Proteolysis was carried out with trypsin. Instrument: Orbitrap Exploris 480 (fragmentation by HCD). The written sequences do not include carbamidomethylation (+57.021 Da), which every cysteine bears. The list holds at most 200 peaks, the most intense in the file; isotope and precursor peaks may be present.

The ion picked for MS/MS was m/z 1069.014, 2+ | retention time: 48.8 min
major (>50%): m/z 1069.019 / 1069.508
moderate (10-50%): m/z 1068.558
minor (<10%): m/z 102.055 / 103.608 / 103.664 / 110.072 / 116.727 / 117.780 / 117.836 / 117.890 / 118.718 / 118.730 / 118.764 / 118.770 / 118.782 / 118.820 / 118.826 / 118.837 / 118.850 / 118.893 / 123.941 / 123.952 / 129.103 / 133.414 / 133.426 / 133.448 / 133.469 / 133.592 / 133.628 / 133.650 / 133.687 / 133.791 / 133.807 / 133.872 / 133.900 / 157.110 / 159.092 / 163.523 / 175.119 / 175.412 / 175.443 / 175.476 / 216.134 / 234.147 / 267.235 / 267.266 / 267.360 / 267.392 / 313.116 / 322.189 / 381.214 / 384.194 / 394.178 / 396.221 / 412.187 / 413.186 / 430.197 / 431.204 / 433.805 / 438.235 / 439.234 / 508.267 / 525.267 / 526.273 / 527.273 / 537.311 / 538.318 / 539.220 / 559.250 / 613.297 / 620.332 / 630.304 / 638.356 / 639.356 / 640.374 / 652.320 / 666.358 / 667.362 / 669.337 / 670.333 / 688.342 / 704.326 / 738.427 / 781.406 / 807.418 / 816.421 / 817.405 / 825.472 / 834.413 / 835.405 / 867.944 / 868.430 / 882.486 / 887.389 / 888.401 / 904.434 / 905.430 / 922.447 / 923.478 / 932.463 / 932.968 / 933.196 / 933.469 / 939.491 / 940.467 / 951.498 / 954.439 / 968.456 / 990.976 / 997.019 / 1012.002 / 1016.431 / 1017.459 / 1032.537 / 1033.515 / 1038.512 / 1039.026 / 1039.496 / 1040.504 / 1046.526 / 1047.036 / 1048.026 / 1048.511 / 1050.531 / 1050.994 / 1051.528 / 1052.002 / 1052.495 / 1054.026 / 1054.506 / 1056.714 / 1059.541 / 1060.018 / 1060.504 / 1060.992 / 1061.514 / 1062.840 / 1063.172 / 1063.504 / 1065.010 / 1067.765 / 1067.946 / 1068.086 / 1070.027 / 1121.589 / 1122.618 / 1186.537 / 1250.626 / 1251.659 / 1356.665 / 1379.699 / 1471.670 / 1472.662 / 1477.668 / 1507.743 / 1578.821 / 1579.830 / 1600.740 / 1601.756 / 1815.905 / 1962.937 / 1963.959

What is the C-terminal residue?
Arginine, symbol R.

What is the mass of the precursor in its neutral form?
With 1.00728 as the proton mass, (m/z − 1.00728) × 2 = 2136.013 Da.

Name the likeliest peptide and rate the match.
SGEERAQEEGIGIDESKFR
Confidence: 99%
Lower-ranked matches: nothing close

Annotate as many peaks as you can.
102.055 [imm. E]; 157.110 [y1-H2O]; 175.119 [y1]; 322.189 [y2]; 537.311 [y4]; 538.318 [y4+i]; 559.250 [b5]; 666.358 [y5]; 667.362 [y5+i]; 867.944 [y15(2+)]; 887.389 [b8]; 932.463 [y16(2+)]; 932.968 [y16(2+)+i]; 933.469 [y16(2+)+2i]; 951.498 [y8]; 1016.431 [b9]; 1060.018 [parent-H2O(2+)]; 1060.504 [parent-NH3(2+)]; 1069.019 [parent(2+)]; 1121.589 [y10]; 1186.537 [b11]; 1250.626 [y11]; 1356.665 [b13]; 1379.699 [y12]; 1471.670 [b14]; 1472.662 [b14+i]; 1507.743 [y13]; 1600.740 [b15]; 1601.756 [b15+i]; 1962.937 [b18]